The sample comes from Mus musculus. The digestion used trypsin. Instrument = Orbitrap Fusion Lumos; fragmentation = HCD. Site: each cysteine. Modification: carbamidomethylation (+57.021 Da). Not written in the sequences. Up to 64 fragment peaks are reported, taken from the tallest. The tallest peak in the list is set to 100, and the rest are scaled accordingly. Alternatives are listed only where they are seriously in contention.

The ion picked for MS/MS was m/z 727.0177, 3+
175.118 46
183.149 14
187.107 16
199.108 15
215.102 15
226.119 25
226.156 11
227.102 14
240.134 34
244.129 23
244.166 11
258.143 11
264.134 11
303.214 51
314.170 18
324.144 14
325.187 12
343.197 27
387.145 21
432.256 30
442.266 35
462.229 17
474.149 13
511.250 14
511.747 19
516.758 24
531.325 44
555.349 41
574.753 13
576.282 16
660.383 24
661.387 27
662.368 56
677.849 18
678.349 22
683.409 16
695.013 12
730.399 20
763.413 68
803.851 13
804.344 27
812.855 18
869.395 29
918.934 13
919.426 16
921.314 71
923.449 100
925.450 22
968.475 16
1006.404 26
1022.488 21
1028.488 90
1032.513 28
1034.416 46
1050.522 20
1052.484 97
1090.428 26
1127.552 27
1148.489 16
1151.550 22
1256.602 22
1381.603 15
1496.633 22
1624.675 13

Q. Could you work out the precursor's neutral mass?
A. That works out to 2178.031 Da: (m/z − 1.00728) × 3.

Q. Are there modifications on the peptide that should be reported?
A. Nope.

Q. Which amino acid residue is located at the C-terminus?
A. R (arginine).

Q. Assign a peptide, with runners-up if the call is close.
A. {"KDVVIQDDDVECTMVEKR": 0.99}

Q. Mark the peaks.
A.
mz,ion
175.12,y1
303.21,y2
432.26,y3
531.33,y4
662.37,y5
763.41,y6
923.45,y7
462.23,y7 2+
1052.48,y8
1151.55,y9
576.28,y9 2+
1381.60,y11
1496.63,y12
1624.68,y13
812.86,y13 2+
869.40,y14 2+
918.93,y15 2+
244.13,b2
343.20,b3
442.27,b4
555.35,b5
683.41,b6
1028.49,b9
1127.55,b10
1256.60,b11
803.85,y13-H2O 2+
804.34,y13-NH3 2+
226.12,b2-H2O
227.10,b2-NH3
325.19,b3-H2O
187.11,internal DV-CO
215.10,internal DV
240.13,internal EK-H2O
258.14,internal EK
314.17,internal DVV
474.15,internal QDDD

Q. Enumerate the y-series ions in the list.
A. y1, y2, y3, y4, y5, y6, y7, y8, y9, y11, y12, y13, y14 and y15.

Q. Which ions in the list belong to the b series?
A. b2, b3, b4, b5, b6, b9, b10 and b11.

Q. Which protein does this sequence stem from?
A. Protein kinase C alpha type (Prkca, P20444), residues 372 to 389 (not unique: other genes encoding it, 1).